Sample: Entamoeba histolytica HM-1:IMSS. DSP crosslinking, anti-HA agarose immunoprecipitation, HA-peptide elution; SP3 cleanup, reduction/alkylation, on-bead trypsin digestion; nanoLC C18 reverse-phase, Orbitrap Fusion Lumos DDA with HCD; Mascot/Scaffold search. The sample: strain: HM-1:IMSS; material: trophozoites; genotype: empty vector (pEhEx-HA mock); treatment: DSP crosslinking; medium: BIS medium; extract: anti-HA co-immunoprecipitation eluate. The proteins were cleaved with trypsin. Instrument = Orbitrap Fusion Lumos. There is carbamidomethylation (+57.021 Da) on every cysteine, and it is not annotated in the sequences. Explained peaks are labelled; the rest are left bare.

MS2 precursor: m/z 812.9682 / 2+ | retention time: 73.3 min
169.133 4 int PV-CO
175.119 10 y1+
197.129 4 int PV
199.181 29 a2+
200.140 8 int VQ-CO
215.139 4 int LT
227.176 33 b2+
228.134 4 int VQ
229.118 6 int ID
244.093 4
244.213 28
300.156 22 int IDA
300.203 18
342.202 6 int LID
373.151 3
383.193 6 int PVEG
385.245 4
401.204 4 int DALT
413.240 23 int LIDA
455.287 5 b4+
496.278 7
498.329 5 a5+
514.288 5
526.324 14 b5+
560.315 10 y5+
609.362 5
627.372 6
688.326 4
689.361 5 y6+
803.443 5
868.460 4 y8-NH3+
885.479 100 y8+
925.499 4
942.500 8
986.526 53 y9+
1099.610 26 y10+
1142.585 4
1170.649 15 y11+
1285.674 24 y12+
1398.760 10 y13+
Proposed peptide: LLIDALTPVEGTVQR
Match probability: 99%
Modified residues: none; Chemical formula: C72H125N19O23; Calculated monoisotopic mass: 1623.9196 Da; Precursor error: +1.4 ppm; Precursor neutral mass: 1623.922 Da; Stretches of unproven order: P8-V9, G11-Q14